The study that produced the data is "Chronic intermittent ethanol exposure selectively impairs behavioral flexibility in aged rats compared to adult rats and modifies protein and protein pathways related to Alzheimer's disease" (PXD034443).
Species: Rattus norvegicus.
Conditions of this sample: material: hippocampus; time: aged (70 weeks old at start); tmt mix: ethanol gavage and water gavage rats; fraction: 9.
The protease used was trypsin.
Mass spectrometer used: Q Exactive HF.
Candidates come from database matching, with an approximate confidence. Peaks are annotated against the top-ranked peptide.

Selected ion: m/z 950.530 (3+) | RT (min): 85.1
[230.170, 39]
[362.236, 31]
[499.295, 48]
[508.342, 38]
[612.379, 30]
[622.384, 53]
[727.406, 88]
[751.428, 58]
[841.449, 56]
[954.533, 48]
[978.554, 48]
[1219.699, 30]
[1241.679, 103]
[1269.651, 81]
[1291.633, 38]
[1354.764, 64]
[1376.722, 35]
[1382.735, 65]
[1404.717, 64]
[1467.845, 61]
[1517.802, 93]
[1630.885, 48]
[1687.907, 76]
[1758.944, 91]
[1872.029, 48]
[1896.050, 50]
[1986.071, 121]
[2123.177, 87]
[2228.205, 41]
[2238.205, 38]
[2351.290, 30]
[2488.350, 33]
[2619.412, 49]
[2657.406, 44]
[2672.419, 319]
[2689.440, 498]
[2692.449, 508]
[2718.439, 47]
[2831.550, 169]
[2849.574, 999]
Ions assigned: no ion series assigned
Assignment: none found